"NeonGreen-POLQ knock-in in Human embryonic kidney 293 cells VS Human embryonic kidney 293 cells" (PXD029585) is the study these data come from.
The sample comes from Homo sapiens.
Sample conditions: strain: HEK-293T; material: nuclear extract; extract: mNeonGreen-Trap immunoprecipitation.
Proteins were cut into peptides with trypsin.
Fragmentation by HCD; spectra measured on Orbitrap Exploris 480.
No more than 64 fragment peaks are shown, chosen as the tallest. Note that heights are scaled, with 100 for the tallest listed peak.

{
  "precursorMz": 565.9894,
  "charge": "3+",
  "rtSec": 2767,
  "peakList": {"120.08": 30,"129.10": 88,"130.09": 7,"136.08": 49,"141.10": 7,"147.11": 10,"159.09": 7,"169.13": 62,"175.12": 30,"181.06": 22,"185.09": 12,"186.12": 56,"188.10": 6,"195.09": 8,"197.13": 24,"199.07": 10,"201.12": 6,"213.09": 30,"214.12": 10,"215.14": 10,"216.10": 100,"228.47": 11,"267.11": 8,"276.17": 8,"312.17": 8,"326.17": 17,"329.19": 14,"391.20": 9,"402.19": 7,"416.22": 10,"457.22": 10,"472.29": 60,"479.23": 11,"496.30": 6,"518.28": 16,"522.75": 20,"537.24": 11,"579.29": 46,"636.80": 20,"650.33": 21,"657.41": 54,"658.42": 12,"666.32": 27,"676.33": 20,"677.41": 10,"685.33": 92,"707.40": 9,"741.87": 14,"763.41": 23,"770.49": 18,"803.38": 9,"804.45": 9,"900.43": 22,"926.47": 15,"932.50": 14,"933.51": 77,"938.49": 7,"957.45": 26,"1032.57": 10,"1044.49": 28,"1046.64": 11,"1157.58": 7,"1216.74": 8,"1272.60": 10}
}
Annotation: 175.12 [y1]; 472.29 [y4]; 657.41 [y6]; 770.49 [y7]; 1046.64 [y9]; 1216.74 [y11]; 214.12 [b2]; 537.24 [b5]; 650.33 [b6]; 763.41 [b7]; 926.47 [b8]; 186.12 [a2]; 136.08 [immonium Y]
Best match: NVEHGIIYIGKPSLR
Confidence: confident
Formula: C77H126N22O21
Calculated monoisotopic mass: 1694.9468 Da
Precursor mass error: -0.2 ppm
Matched intensity: 26%
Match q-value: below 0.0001
Residues whose order the peaks leave open: N1-V2, E3-H4, G10-K11, P12-L14
Likely also present: SQLPDLSGPHSYSPGR, 3+, precursor 566.61. Ions: 216.10 [b2]; 416.22 [y4]; 579.29 [y5]; 666.32 [y6]; 803.38 [y7]; 900.43 [y8]; 957.45 [y9]; 1044.49 [y10]; 1157.58 [y11]; 1272.60 [y12]